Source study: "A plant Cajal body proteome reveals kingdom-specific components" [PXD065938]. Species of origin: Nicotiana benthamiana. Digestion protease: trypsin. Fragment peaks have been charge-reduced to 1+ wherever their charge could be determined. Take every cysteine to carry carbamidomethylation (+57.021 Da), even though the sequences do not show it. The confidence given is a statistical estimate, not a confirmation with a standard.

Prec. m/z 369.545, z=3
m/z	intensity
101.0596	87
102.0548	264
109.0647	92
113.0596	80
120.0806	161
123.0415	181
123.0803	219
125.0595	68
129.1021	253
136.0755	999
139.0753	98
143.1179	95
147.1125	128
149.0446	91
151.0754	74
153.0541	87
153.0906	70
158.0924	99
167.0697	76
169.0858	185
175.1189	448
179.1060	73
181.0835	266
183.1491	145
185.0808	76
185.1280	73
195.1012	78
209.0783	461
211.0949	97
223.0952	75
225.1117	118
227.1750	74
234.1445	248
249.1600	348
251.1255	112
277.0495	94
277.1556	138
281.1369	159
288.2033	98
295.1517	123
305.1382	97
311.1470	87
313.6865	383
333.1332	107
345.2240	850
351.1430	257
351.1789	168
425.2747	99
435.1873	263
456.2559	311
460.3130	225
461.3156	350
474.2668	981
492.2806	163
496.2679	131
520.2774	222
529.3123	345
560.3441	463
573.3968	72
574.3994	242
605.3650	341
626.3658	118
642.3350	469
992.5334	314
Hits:
* LKDYIEGIR - 99%
PTMs: none | Precursor neutral mass: 1105.613 Da | Residues the ladder does not order: L1-Y4
Fragment ions: 102.0548 = imm. E; 136.0755 = imm. Y; 158.0924 = y1-NH3; 175.1189 = y1; 288.2033 = y2; 345.2240 = y3; 456.2559 = y4-H2O; 474.2668 = y4; 492.2806 = a4; 520.2774 = b4